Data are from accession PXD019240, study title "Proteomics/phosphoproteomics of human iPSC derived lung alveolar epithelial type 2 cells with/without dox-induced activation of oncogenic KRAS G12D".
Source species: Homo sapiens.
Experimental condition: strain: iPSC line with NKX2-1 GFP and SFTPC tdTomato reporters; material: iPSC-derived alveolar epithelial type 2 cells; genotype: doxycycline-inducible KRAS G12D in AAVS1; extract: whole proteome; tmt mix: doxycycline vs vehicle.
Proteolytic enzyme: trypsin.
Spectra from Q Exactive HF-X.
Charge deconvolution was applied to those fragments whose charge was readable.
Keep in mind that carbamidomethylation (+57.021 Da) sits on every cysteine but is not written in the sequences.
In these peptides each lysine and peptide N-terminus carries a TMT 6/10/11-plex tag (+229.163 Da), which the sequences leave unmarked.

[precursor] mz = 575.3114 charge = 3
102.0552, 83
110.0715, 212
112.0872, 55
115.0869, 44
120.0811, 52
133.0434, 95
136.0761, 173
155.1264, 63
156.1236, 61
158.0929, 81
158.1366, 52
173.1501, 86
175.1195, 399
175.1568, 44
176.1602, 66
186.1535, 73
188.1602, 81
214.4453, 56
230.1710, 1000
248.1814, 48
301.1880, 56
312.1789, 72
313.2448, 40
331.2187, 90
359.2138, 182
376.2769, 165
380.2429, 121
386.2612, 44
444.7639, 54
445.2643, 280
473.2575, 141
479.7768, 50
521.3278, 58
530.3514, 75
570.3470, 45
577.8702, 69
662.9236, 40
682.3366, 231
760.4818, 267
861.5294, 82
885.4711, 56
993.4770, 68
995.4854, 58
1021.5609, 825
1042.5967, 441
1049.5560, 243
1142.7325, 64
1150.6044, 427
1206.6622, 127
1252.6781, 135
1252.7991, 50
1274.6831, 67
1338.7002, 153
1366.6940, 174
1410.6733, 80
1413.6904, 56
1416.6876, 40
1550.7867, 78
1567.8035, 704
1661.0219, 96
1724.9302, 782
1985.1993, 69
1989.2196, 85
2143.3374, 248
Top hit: ENPKDYCIAR, high
Modifications: only the fixed ones | Theoretical neutral mass: 1722.9129 Da | Precursor mass error: -0.3 ppm | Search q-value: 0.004 | From protein: Afadin (AFDN, P55196) | Position in protein: 290-299 | Order not fixed by the main ion series: P3-D5, Y6-A9
Labelled peaks:
102.0552, 83 = immonium E
110.0715, 212 = n/a
112.0872, 55 = immonium R-NH3
115.0869, 44 = n/a
120.0811, 52 = n/a
133.0434, 95 = immonium C(cam)
136.0761, 173 = immonium Y
155.1264, 63 = n/a
156.1236, 61 = n/a
158.0929, 81 = y1-NH3
158.1366, 52 = n/a
173.1501, 86 = n/a
175.1195, 399 = y1
175.1568, 44 = n/a
176.1602, 66 = n/a
186.1535, 73 = n/a
188.1602, 81 = n/a
214.4453, 56 = n/a
230.1710, 1000 = tag ion
248.1814, 48 = n/a
301.1880, 56 = n/a
312.1789, 72 = n/a
313.2448, 40 = n/a
331.2187, 90 = a1
359.2138, 182 = b1
376.2769, 165 = n/a
380.2429, 121 = n/a
386.2612, 44 = n/a
444.7639, 54 = n/a
445.2643, 280 = a2
473.2575, 141 = b2
479.7768, 50 = n/a
521.3278, 58 = n/a
530.3514, 75 = n/a
570.3470, 45 = n/a
577.8702, 69 = n/a
662.9236, 40 = n/a
682.3366, 231 = y5
760.4818, 267 = n/a
861.5294, 82 = n/a
885.4711, 56 = n/a
993.4770, 68 = n/a
995.4854, 58 = n/a
1021.5609, 825 = n/a
1042.5967, 441 = b5
1049.5560, 243 = n/a
1142.7325, 64 = n/a
1150.6044, 427 = n/a
1206.6622, 127 = n/a
1252.6781, 135 = n/a
1252.7991, 50 = n/a
1274.6831, 67 = n/a
1338.7002, 153 = n/a
1366.6940, 174 = n/a
1410.6733, 80 = n/a
1413.6904, 56 = n/a
1416.6876, 40 = n/a
1550.7867, 78 = n/a
1567.8035, 704 = n/a
1661.0219, 96 = n/a
1724.9302, 782 = n/a
1985.1993, 69 = n/a
1989.2196, 85 = n/a
2143.3374, 248 = n/a